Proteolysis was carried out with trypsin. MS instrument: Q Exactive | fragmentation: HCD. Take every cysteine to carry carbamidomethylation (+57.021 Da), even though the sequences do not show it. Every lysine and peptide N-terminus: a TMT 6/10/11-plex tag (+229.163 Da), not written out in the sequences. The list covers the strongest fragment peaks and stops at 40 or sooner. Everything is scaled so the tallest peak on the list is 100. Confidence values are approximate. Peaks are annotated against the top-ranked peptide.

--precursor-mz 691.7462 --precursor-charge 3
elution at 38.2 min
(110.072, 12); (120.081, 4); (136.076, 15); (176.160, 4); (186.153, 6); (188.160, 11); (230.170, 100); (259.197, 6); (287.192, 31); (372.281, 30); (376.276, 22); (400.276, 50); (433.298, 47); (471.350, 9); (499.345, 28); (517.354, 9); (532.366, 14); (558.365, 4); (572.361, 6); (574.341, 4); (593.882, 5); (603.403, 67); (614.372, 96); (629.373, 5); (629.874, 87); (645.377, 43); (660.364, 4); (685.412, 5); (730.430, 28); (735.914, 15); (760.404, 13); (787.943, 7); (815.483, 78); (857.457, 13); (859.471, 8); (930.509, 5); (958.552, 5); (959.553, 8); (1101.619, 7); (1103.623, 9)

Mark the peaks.
y1 +K = 376.276 | y2 +G = 433.298 | y3 +V = 532.366 | y4 +A = 603.403 | y6 +PD = 815.483 | y7 +D = 930.509 | y10^2 +ATK = 730.430 | y11^2 +N[+0.9840] = 787.943 | b1 +G = 287.192 | b2 +I = 400.276 | b3 +V = 499.345 | b4 +N[+0.9840] = 614.372 | b5 +A = 685.412 | b7^2 +TK = 572.361 | b8^2 +D = 629.874 | b10^2 +PD = 735.914 | a1 = 259.197 | a2 = 372.281 | a3 = 471.350 | internal TKD = 574.341 | internal N[+0.9840]ATK = 645.377 | intact tag = 230.170

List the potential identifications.
GIVN[+0.9840]ATKDPDAVGK
Confidence: almost certain
Not ruled out: none

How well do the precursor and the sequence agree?
Calculation gives m/z 691.7435, hence an error of +3.9 ppm.

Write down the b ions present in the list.
b1, b2, b3, b4, b5, b7, b8 and b10.